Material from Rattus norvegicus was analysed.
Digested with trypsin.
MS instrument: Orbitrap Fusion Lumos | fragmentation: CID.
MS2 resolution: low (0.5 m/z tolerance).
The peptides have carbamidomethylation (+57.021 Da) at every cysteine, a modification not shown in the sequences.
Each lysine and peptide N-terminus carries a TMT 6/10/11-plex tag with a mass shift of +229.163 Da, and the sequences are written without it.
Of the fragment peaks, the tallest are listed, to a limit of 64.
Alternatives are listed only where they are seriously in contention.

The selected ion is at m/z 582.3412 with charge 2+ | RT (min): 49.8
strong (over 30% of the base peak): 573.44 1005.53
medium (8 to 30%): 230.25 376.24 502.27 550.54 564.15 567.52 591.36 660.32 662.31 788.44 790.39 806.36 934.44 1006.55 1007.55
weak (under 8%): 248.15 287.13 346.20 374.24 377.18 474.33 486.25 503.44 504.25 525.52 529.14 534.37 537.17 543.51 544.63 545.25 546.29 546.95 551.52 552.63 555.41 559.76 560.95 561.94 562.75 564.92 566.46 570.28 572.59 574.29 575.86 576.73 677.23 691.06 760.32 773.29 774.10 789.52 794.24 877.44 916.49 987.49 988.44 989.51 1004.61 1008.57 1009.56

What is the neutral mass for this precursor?
The expression (m/z − 1.00728) × 2 evaluates to 1162.668 Da.

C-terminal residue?
The residue is lysine (K).

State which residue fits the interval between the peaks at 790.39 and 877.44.
The gap comes to 87.05. The residue that fits is serine (S), residue mass 87.03.

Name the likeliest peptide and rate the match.
GSQASQK
How sure: confident, 99%
Other possibilities: -

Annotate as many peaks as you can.
287.13,b1+
346.20,a2+
374.24,b2+
376.24,y1+
377.18,y1+ iso1
474.33,a3+
502.27,b3+
503.44,b3+ iso1
504.25,y2+
545.25,a4+
573.44,precursor-H2O++
591.36,y3+
660.32,b5+
662.31,y4+
788.44,b6+
789.52,b6+ iso1
790.39,y5+
877.44,y6+

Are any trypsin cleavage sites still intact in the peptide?
None.